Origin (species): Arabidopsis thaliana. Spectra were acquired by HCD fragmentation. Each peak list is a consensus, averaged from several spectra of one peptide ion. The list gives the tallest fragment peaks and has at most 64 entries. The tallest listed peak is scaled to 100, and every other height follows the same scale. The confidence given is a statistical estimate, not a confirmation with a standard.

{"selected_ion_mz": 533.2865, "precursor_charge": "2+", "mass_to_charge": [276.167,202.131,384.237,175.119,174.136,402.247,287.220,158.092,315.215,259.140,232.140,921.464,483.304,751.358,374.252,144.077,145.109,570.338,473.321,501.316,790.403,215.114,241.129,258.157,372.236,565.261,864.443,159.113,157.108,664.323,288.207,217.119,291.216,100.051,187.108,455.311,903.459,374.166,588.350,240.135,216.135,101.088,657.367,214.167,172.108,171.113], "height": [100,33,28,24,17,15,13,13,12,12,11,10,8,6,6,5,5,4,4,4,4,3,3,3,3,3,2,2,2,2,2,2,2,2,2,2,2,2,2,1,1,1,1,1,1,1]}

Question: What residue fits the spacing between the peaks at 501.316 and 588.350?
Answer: Difference 87.034, in line with serine (S) (residue mass 87.032).

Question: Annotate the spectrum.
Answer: y1 +R 175.119 | y2 +T 276.167 | y5 +SSD 565.261 | y6 +V 664.323 | y7 +S 751.358 | y8 +L 864.443 | b1 +(+144.10)-G 202.131 | b2 +L 315.215 | b3 +S 402.247 | b4 +V 501.316 | b5 +S 588.350 | b7 +SD 790.403 | y1-H2O 157.108 | y1-NH3 158.092 | y2-H2O 258.157 | y2-NH3 259.140 | y3-NH3 374.166 | b3-H2O 384.237 | b4-H2O 483.304 | b5-H2O 570.338 | b6-H2O 657.367 | a1 174.136 | a2 287.220 | a3 374.252 | a4 473.321 | internal SV-CO 159.113 | internal SV 187.108 | tag ion 145.109

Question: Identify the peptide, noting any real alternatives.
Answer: (+144.10)-GLSVSSDTR
Est. probability: 99%

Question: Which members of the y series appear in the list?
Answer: y1, y2, y5, y6, y7 and y8.